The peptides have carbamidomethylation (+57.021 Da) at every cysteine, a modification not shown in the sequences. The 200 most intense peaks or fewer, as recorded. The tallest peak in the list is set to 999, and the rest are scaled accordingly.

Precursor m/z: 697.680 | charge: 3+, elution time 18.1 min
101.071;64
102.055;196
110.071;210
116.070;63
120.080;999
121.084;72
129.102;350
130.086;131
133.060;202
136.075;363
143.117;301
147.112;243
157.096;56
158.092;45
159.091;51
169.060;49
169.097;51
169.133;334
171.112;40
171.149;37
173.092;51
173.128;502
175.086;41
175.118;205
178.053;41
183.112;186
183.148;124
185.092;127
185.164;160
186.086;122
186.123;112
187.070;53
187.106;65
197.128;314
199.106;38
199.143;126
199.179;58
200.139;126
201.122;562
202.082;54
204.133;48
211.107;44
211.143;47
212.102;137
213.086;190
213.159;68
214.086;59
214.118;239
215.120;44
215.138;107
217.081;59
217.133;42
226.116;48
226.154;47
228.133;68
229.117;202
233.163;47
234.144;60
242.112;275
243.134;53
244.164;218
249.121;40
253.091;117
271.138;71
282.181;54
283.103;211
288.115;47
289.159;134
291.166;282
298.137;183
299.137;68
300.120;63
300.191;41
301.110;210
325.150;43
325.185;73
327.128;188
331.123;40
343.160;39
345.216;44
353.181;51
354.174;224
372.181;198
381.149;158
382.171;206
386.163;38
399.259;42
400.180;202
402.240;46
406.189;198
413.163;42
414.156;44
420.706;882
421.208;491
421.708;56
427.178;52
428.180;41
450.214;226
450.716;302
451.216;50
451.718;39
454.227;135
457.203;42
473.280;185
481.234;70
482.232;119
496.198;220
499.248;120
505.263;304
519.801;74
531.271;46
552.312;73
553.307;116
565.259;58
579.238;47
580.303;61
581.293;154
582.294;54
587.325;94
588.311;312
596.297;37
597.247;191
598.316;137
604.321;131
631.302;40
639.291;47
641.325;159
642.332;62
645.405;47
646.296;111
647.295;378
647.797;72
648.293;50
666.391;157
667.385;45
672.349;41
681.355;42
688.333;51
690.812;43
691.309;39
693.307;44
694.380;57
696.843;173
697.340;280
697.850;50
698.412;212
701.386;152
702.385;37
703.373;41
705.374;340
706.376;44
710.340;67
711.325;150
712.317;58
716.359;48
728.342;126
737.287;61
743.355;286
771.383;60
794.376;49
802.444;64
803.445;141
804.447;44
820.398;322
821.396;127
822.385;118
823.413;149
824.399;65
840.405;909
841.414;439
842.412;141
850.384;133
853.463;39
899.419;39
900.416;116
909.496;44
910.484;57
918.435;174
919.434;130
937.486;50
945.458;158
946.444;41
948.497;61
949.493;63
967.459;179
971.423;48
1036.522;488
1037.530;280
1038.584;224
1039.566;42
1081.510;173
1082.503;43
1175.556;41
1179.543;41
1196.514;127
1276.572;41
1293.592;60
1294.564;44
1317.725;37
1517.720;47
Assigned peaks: 102.055 (a1); 120.080 (immonium F); 121.084 (immonium F isotope); 129.102 (y1-H2O); 130.086 (y1-NH3); 147.112 (y1); 169.060 (b2-H2O); 187.070 (b2); 234.144 (y2); 271.138 (int GNV); 282.181 (int VLS-H2O); 283.103 (b3-H2O); 291.166 (y3); 300.191 (int VLS); 301.110 (b3); 327.128 (int PDN); 382.171 (b4-H2O); 399.259 (int VVLS); 400.180 (b4); 406.189 (y4); 414.156 (int SPDN); 481.234 (b5-H2O); 499.248 (b5); 505.263 (y5); 580.303 (b6-H2O); 581.293 (b6-NH3); 582.294 (b6-NH3 isotope); 598.316 (b6); 604.321 (y6); 647.295 (y12 2+); 647.797 (y12 2+ isotope); 648.293 (y12 2+ 2nd isotope); 690.812 (y13 2+); 691.309 (y13 2+ isotope); 694.380 (b7-NH3); 705.374 (y7); 706.376 (y7 isotope); 820.398 (y8); 821.396 (y8 isotope); 967.459 (y9); 1081.510 (y10); 1276.572 (y12-NH3); 1293.592 (y12)
Matches:
1. EGNVVVLSPDNFDTVVDGSK [99%]
Share of listed intensity explained: 26% | Backbone bonds with an ion: 17 of 19 | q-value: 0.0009 | Organism: Dictyostelium discoideum

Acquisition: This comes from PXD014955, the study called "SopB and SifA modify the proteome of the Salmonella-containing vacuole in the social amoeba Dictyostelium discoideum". Organisms in this study: Dictyostelium discoideum and Salmonella enterica subsp. enterica serovar Typhimurium str. 14028S. Sample details: fraction: gel slice 6. Cleaved with trypsin. How were the spectra acquired? On Q Exactive, using HCD.